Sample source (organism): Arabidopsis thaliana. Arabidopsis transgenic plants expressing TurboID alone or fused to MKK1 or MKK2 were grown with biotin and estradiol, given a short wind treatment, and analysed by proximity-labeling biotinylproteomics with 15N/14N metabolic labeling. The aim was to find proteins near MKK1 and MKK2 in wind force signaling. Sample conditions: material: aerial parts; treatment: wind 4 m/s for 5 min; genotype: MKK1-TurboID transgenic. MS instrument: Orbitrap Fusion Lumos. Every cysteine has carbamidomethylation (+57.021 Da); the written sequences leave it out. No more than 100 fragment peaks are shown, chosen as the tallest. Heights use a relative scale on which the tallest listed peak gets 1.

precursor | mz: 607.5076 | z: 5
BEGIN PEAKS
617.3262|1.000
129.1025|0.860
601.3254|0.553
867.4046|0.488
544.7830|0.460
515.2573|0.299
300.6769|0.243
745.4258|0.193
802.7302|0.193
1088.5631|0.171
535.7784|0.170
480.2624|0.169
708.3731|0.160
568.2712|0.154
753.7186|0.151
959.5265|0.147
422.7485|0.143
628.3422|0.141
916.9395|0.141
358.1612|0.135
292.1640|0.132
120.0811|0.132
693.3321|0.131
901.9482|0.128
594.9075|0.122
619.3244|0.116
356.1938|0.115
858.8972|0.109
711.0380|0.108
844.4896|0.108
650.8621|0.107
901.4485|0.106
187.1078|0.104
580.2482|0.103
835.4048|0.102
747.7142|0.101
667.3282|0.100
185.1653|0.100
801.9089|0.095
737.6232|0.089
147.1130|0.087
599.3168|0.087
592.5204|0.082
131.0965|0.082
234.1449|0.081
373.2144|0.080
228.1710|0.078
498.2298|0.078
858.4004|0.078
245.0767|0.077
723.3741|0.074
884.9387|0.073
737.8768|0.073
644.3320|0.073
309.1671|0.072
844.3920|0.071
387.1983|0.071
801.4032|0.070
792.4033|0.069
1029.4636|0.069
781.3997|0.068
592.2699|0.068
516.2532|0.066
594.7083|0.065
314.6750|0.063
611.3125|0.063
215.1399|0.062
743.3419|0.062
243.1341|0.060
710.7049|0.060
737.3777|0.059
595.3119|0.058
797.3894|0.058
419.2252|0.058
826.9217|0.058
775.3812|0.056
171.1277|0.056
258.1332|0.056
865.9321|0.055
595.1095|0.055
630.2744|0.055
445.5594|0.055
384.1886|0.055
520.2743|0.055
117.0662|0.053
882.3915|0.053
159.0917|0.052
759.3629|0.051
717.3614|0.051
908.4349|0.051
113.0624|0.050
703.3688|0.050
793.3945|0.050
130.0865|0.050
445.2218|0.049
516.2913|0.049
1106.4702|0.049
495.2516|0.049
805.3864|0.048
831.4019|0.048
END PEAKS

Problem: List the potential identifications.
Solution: SGKNQLM(ox)ESLKAEGEDVIEDVKPTGQSK (99%)

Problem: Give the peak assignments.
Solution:
147.1130: y1
234.1449: y2
419.2252: y4
520.2743: y5
617.3262: y6
309.1671: y6^2
745.4258: y7
373.2144: y7^2
844.4896: y8
422.7485: y8^2
959.5265: y9
480.2624: y9^2
1088.5631: y10
544.7830: y10^2
601.3254: y11^2
650.8621: y12^2
708.3731: y13^2
801.4032: y15^2
865.9321: y16^2
901.4485: y17^2
710.7049: y20^3
753.7186: y21^3
802.7302: y22^3
387.1983: b4
515.2573: b5
258.1332: b5^2
628.3422: b6
314.6750: b6^2
775.3812: b7
867.4046: b16^2
916.9395: b17^2
129.1025: y1-H2O
130.0865: y1-NH3
599.3168: y6-H2O
535.7784: y10-H2O^2
792.4033: y15-H2O^2
498.2298: b5-NH3
611.3125: b6-NH3
858.4004: b16-H2O^2
858.8972: b16-NH3^2
908.4349: b17-NH3^2
117.0662: a2
594.7083: precursor-CH4SO^5
215.1399: int IE-CO
228.1710: int VK
243.1341: int IE
245.0767: int ED
356.1938: int NQL
358.1612: int IED
384.1886: int PTGQ
516.2532: b5 M+1
594.9075: precursor-CH4SO^5 M+1
595.1095: precursor-CH4SO^5 M+2
595.3119: precursor-CH4SO^5 M+3
711.0380: y20^3 M+1
801.9089: y15^2 M+1
901.9482: y17^2 M+1

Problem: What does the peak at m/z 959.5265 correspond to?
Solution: The signal at m/z 959.5265 corresponds to y9, namely the last 9 residues (DVKPTGQSK), charge 1+.

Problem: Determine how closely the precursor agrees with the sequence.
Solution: With a calculated m/z of 607.5067, the error comes to +1.5 ppm.